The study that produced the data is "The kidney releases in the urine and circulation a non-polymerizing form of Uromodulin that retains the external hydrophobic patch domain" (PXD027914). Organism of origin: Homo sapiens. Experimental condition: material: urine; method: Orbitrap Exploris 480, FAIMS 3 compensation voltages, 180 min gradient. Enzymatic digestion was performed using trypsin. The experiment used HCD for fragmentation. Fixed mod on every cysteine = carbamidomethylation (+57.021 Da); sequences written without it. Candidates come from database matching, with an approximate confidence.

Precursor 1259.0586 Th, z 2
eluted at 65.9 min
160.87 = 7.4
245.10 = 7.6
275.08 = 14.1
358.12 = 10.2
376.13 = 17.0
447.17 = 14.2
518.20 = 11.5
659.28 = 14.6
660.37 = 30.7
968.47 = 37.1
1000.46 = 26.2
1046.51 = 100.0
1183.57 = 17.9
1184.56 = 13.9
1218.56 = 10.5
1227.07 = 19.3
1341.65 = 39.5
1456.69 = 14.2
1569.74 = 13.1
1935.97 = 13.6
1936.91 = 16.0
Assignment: CNTAAPM(+15.99)WLN(+0.98)GTHPSSDEGIVSR 0.70; alternatively CNTAAPMW(+15.99)LN(+0.98)GTHPSSDEGIVSR 0.10; alternatively CNTAAP(+15.99)MWLN(+0.98)GTHPSSDEGIVSR 0.05
These differ only in where the modification sits.
Protein match: Uromodulin (UMOD, P07911); Protein's organism: Homo sapiens
Peak assignments under the best match:
160.87 = 7.4 [?]
245.10 = 7.6 [?]
275.08 = 14.1 [b2]
358.12 = 10.2 [b3-H2O]
376.13 = 17.0 [b3]
447.17 = 14.2 [b4]
518.20 = 11.5 [b5]
659.28 = 14.6 [internal PM(+15.99)WLN(+0.98)]
660.37 = 30.7 [y6]
968.47 = 37.1 [y18-CH4SO++]
1000.46 = 26.2 [y18++]
1046.51 = 100.0 [y10]
1183.57 = 17.9 [y11]
1184.56 = 13.9 [?]
1218.56 = 10.5 [?]
1227.07 = 19.3 [?]
1341.65 = 39.5 [y13]
1456.69 = 14.2 [y14]
1569.74 = 13.1 [y15]
1935.97 = 13.6 [?]
1936.91 = 16.0 [?]